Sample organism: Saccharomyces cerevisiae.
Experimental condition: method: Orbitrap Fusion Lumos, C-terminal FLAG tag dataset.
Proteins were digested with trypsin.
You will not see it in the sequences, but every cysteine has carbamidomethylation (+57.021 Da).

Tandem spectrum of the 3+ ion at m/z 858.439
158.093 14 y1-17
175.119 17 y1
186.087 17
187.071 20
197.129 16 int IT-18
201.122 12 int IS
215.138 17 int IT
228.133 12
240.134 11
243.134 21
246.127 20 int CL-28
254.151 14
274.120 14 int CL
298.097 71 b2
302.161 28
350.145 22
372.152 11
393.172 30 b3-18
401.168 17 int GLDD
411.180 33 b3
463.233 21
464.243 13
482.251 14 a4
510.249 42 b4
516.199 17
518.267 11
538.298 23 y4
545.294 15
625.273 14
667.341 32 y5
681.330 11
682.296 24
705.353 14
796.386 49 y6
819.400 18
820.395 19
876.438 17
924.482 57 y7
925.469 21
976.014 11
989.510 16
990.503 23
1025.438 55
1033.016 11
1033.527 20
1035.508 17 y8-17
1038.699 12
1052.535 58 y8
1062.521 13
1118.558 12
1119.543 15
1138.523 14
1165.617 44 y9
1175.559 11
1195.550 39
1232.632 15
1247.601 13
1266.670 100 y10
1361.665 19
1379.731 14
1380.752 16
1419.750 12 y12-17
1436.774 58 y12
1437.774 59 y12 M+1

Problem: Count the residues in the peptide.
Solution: It has 22 residues.

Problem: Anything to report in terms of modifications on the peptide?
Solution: Negative.

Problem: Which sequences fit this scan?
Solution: HCLVNGLDDIGITLQKEEYISR
Confidence: 0.99

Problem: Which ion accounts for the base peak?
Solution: What appears at m/z 1266.670 is y10, namely the last 10 residues (TLQKEEYISR), charge 1+.

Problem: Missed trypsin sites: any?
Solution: The number of missed sites is 1: after K16.

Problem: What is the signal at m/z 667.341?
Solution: Ion y5 is the peak at m/z 667.341: the last 5 residues (EYISR), charge 1+.